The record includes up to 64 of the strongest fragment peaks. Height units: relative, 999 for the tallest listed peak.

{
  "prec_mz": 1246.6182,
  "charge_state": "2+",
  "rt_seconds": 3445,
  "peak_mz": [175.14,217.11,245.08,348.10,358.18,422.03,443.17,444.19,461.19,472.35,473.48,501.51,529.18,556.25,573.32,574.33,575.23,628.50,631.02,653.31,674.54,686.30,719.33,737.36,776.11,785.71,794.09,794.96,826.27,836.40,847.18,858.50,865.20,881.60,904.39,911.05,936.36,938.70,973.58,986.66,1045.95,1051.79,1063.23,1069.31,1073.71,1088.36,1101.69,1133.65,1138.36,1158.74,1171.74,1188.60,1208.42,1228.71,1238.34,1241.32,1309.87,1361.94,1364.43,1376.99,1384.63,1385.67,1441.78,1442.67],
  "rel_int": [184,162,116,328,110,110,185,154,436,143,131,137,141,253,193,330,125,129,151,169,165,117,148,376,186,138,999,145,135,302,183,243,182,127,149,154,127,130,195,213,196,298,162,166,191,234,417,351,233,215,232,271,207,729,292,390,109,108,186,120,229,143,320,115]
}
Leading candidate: SEMLLYVQSGPVSQDATLTSHTK [0.99]
PTMs: none
Molecular formula: C107H174N28O38S
Theoretical neutral mass: 2491.2265 Da
Precursor error: -1.8 ppm
Explained intensity: 36%
Protein: Supervillin (Svil, Q8K4L3)
Protein's organism: Mus musculus
Stretches of unproven order: S1-E2, Q8-S9, P11-V12, A16-T17, S20-K23
Interpreted peaks: 217.11 b2, 348.10 b3, 443.17 b4-H2O, 461.19 b4, 472.35 y4, 556.25 y5-NH3 or b5-H2O, 573.32 y5, 574.33 b5, 575.23 b5 isotope, 686.30 y6, 719.33 b6-H2O, 737.36 b6, 836.40 b7, 858.50 y8, 973.58 y9, 1101.69 y10, 1188.60 y11, 1384.63 y13, 1385.67 y13 isotope, 1441.78 y14, 1442.67 y14 isotope

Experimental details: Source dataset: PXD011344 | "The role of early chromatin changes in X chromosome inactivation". Taxon: Mus musculus. Experimental condition: strain: TX1072 female embryonic stem cell line or derived clone; material: embryonic stem cell nuclear extract; extract: anti-FLAG immunoprecipitation, on-bead digest. The enzyme used for digestion was trypsin. The spectra come from Orbitrap Fusion, and fragmentation was by HCD. Fragment m/z values are accurate only to about 0.5.